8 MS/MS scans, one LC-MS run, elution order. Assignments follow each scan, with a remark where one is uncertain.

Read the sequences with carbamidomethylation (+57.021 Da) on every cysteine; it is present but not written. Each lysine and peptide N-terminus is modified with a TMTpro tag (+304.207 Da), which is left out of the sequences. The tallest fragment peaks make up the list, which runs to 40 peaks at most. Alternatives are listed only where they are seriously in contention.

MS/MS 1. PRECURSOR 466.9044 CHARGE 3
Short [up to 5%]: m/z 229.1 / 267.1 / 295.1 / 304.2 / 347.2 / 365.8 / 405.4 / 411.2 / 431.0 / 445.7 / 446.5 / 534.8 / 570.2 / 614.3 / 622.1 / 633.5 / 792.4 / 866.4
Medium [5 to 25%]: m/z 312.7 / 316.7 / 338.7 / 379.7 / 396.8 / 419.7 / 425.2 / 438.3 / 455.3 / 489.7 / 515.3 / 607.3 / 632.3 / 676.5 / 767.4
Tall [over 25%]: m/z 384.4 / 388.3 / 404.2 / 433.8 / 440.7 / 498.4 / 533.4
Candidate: STNCVEGTAR - 0.99
Mods: only the fixed ones; Formula: C49[13C]7H96N16[15N]2O21S; Matched intensity: 65%; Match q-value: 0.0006; Peptide ends: one end was not made by the enzyme; Residues whose order the peaks leave open: S1-N3, T8-R10
Fragment assignments: y3 = 347.2, y4 = 404.2, y5 = 533.4, y5++ = 267.1, y6 = 632.3, y6++ = 316.7, y7 = 792.4, y7++ = 396.8, b3 = 607.3, b4 = 767.4, b4++ = 384.4, b5 = 866.4, b5++ = 433.8, b6++ = 498.4, y2-NH3 = 229.1, y5-H2O = 515.3, y6-H2O = 614.3, b5-H2O++ or b5-NH3++ = 425.2, y4 isotope = 405.4, y6 isotope = 633.5

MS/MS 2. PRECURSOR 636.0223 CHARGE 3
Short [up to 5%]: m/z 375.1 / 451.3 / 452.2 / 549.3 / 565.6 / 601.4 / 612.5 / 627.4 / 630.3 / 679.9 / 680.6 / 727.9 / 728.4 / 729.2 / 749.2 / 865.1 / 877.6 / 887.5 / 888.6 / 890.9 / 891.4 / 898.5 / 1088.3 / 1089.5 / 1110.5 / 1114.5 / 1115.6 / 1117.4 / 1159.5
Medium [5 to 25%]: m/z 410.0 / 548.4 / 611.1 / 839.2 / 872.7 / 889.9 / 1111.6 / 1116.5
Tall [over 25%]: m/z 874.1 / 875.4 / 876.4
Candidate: FLFCSENRPK - 0.80
Fragment assignments: y1 = 451.3, y2 = 548.4, y4++ = 410.0, y9++ = 727.9, b2 = 565.6, b4 = 872.7, b8++ = 679.9, y2 isotope = 549.3

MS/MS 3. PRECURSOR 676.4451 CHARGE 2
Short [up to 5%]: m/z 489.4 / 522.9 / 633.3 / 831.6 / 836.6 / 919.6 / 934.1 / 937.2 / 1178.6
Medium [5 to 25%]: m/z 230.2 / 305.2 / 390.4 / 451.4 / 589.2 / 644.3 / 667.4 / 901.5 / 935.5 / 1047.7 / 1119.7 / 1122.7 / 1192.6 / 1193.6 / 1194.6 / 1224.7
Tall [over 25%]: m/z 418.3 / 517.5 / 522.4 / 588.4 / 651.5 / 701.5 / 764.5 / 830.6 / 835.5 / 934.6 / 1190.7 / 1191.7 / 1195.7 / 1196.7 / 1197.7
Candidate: LVAIEAK - 0.99
Mods: only the fixed ones; Formula: C50[13C]14H112N10[15N]4O16; Matched intensity: 62%; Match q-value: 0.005; Protein: Spectrin beta chain, non-erythrocytic 1 (Sptbn1, Q62261); Peptide ends: one end was not made by the enzyme; Residues whose order the peaks leave open: none
Fragment assignments: y1 = 451.4, y2 = 522.4, y3 = 651.5, y4 = 764.5, y5 = 835.5, y6 = 934.6, b1 = 418.3, b2 = 517.5, b3 = 588.4, b4 = 701.5, b5 = 830.6, b6 = 901.5, y3-H2O = 633.3, a1 = 390.4, a2 = 489.4, precursor-H2O++ = 667.4, b3 isotope = 589.2, b5 isotope = 831.6, y5 isotope = 836.6, y6 isotope = 935.5

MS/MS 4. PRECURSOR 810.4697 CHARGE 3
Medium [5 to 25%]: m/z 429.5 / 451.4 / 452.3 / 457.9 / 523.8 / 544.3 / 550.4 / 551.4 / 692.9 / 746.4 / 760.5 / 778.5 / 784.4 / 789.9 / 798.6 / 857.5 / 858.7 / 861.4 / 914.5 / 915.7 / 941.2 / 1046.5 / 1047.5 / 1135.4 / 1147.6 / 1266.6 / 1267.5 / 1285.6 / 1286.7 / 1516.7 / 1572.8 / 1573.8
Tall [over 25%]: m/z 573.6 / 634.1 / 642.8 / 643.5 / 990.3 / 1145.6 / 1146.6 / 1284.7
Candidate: TLNIN[+0.9840]GQVPTGDGPPLVK - 0.80; else TLN[+0.9840]INGQVPTGDGPPLVK - 0.10
Positional isomers that this scan does not fully resolve.
Protein: Protein 4.1 (Epb41, P48193)
Fragment assignments, assuming the first: y1 = 451.4, y2 = 550.4, y4 = 760.5, y5 = 857.5, y5++ = 429.5, y6 = 914.5, y6++ = 457.9, y8++ = 544.3, y10 = 1284.7, y10++ = 642.8, y11++ = 692.9, b4 = 746.4, b5 = 861.4, b7 = 1046.5, b7++ = 523.8, b8 = 1145.6, b13 = 1572.8, b17++ = 990.3, y10-H2O = 1266.6, y1 isotope = 452.3, y2 isotope = 551.4, y5 isotope = 858.7, b7 isotope = 1047.5, b8 isotope = 1146.6, y10-H2O isotope = 1267.5, y10 isotope = 1285.6, b13 isotope = 1573.8

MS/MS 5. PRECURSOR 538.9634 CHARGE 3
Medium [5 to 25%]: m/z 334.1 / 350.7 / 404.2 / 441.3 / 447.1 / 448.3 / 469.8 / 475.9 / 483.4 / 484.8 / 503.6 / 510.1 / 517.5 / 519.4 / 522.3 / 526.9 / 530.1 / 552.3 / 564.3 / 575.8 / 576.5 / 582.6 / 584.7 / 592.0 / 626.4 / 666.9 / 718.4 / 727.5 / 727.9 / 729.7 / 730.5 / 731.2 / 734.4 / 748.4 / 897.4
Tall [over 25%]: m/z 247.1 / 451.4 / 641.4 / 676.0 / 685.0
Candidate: VVSQYSSLLSPM - 0.90
Mods: only the fixed ones; Formula: C66[13C]7H120N14[15N]2O22S; Matched intensity: 54%; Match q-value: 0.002; Protein: T-complex protein 1 subunit delta (Cct4, P80315); Peptide ends: one end was not made by the enzyme; Residues whose order the peaks leave open: V2-Q4, S7-L8, P11-M12
Fragment assignments: y2 = 247.1, y3 = 334.1, y4 = 447.1, y7 = 734.4, y8 = 897.4, b1 = 404.2, b4 = 718.4, b6++ = 484.8, b8++ = 584.7, b9++ = 641.4, b10++ = 685.0, b6-H2O++ = 475.9, b7-H2O++ = 519.4, b8-H2O++ = 575.8, b10-H2O++ = 676.0

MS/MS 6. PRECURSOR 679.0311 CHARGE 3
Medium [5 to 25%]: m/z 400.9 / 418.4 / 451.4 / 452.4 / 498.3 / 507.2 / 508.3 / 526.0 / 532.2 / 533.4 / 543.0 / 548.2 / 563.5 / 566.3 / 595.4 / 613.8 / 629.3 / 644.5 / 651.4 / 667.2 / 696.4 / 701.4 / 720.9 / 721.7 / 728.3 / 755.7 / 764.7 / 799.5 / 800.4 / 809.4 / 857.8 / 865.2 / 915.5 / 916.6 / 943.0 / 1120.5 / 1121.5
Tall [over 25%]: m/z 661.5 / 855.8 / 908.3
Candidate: IPADVDPLTITSSLSSD - 0.90
Mods: only the fixed ones; Formula: C82[13C]7H148N18[15N]2O33; Matched intensity: 56%; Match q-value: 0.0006; Protein: Alpha-crystallin B chain (Cryab, P23927); Peptide ends: one end was not made by the enzyme; Residues whose order the peaks leave open: P2-D4, V5-D6, P7-L8, S13-S15, S16-D17
Fragment assignments: y6 = 595.4, y7 = 696.4, y8 = 809.4, y11 = 1120.5, b1 = 418.4, b4 = 701.4, b6 = 915.5, b8++ = 563.5, b9++ = 613.8, b11++ = 720.9, b12++ = 764.7, b15++ = 908.3, b10-H2O++ = 661.5, b12-H2O++ = 755.7, b14-H2O++ = 855.8, b6 isotope = 916.6

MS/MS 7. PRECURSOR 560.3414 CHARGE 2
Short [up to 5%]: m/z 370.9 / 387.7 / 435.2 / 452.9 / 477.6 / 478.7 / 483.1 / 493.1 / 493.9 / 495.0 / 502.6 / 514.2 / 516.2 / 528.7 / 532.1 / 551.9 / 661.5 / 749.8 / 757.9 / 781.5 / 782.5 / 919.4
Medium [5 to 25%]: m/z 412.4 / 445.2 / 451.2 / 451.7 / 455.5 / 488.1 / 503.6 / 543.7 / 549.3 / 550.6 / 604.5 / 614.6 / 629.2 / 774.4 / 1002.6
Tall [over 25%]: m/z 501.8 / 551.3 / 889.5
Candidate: WIGLDLV - 0.99
Mods: only the fixed ones; Formula: C48[13C]7H87N9[15N]2O13; Matched intensity: 27%; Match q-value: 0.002; Protein: T-complex protein 1 subunit alpha (Tcp1, P11983); Peptide ends: one end was not made by the enzyme; Residues whose order the peaks leave open: W1-I2
Fragment assignments: y5 = 516.2, b2 = 604.5, b3 = 661.5, b4 = 774.4, b5 = 889.5, b6 = 1002.6, precursor-H2O++ = 551.3

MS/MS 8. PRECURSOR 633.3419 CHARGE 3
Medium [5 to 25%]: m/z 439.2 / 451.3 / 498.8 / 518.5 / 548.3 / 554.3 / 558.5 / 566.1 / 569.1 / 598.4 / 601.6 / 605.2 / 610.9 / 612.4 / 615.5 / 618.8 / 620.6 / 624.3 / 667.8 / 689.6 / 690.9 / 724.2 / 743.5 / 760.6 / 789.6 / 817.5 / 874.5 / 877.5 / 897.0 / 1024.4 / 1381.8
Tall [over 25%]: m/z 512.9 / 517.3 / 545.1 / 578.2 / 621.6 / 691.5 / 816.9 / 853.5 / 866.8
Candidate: LAMQEFMILPVGASS - 0.90
Mods: only the fixed ones; Formula: C79[13C]7H141N17[15N]2O24S2; Matched intensity: 55%; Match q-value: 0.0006; Peptide ends: one end was not made by the enzyme; Residues whose order the peaks leave open: L1-M3, Q4-E5, P10-V11, G12-A13
Fragment assignments: y6 = 517.3, y8 = 743.5, y9 = 874.5, b3 = 620.6, b5 = 877.5, b6 = 1024.4, b6++ = 512.9, b7++ = 578.2, b9 = 1381.8, b9++ = 691.5, b11++ = 789.6, b13++ = 853.5, b14++ = 897.0, y7-H2O = 612.4

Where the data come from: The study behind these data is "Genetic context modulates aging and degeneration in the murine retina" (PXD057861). The material is from Mus musculus. Sample details: material: retina; mixed conditions: nine mouse strains at 4, 12 and 18 months, both sexes, plus pooled carrier channel. The proteins were cleaved with trypsin. Precursors were fragmented using CID; instrument: Orbitrap Eclipse. Low-resolution MS/MS; allow 0.5 m/z on fragment masses.